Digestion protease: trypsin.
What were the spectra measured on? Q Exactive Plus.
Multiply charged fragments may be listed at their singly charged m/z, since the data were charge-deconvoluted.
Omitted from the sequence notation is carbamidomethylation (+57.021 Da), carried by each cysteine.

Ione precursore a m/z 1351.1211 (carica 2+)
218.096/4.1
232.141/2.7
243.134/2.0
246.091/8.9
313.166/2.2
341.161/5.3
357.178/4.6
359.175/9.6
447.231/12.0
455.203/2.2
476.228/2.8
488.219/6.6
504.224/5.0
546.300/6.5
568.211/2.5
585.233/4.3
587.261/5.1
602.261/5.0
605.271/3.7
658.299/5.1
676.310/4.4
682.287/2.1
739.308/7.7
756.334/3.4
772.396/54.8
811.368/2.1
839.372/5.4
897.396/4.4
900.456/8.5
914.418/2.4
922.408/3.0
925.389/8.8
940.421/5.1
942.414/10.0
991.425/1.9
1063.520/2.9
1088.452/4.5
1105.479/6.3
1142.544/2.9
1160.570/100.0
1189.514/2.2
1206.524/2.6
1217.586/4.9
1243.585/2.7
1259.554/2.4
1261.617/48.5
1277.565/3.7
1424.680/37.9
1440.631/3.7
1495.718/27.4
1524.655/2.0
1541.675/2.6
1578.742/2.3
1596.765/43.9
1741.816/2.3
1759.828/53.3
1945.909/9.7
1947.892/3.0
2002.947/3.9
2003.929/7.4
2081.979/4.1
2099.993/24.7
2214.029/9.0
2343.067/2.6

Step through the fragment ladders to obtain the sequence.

Precursor m/z 1351.1211 at 2+ works out to 2700.228 Da neutral mass.

y ions: C-terminus first, starting mass water plus a proton (19.018):
y2 232.141: +213.123 = a gap (could be G + R, or N + V, in either order)
y4 447.231: +215.090 = a gap (could be N + T, or Q + S, in either order)
y5 546.300: +99.069 = V
y7 772.396: +226.096 = a gap (could be E + P, in either order)
y8 900.456: +128.060 = Q
y9 1063.520: +163.064 = Y
y10 1160.570: +97.050 = P
y11 1261.617: +101.047 = T
y12 1424.680: +163.063 = Y
y13 1495.718: +71.038 = A
y14 1596.765: +101.047 = T
y15 1759.828: +163.063 = Y
y16 1945.909: +186.081 = W
y17 2002.947: +57.038 = G
y18 2099.993: +97.046 = P
y19 2214.029: +114.036 = N
y20 2343.067: +129.038 = E
The whole peptide (MH+) lies 358.17 above the last y ion, matching a gap, left open

b ions in order from the N-terminus, measured from a proton (1.007):
b2 246.091: +245.084 = a gap (could be M + N, in either order)
b3 359.175: +113.084 = L/I
b4 488.219: +129.044 = E
b5 602.261: +114.042 = N
b7 756.334: +154.073 = a gap (could be G + P, in either order)
b8 942.414: +186.080 = W
b9 1105.479: +163.065 = Y
b10 1206.524: +101.045 = T
b11 1277.565: +71.041 = A
b12 1440.631: +163.066 = Y
b13 1541.675: +101.044 = T

Sequence with mass gaps: [245.084]LENPGWYTAYTPYQ[226.096]V[215.090][213.123]. Leu and Ile weigh the same, so both are written L.

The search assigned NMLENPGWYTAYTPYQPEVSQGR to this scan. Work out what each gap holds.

245.084 Da is NM, whose residues add up to 245.083.
226.096 Da is PE, whose residues add up to 226.095.
215.090 Da is SQ, whose residues add up to 215.091.
213.123 Da is GR, whose residues add up to 213.123.
Peptide mass: 2700.228 Da (calculated).

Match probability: 99%
Identified fragments:
- y10, 1160.570
- y7, 772.396
- y15, 1759.828
- y11, 1261.617
- y14, 1596.765
- y12, 1424.680
- y13, 1495.718
- y18, 2099.993
- y4, 447.231
- b8, 942.414
- y16, 1945.909
- b3, 359.175
- y19, 2214.029
- b2, 246.091
- b8-NH3, 925.389
- y8, 900.456
- b7-NH3, 739.308
- b4, 488.219
- y5, 546.300
- b9, 1105.479
- b3-H2O, 341.161
- b5, 602.261
- int. PGWY, 504.224
- int. LEN, 357.178
- b9-NH3, 1088.452
- int. PGWYTA, 676.310
- b5-NH3, 585.233
- y18-H2O, 2081.979
- a2, 218.096
- y17, 2002.947
- b12, 1440.631
- int. PGWYT, 605.271
- b11, 1277.565
- b7, 756.334
- y9, 1063.520
- y2, 232.141
- b10, 1206.524
- y20, 2343.067
- b13, 1541.675
- b11-H2O, 1259.554
- a8, 914.418
- y15-H2O, 1741.816
- int. NPGW, 455.203
- b6-NH3, 682.287
- b13-NH3, 1524.655
- int. LE, 243.134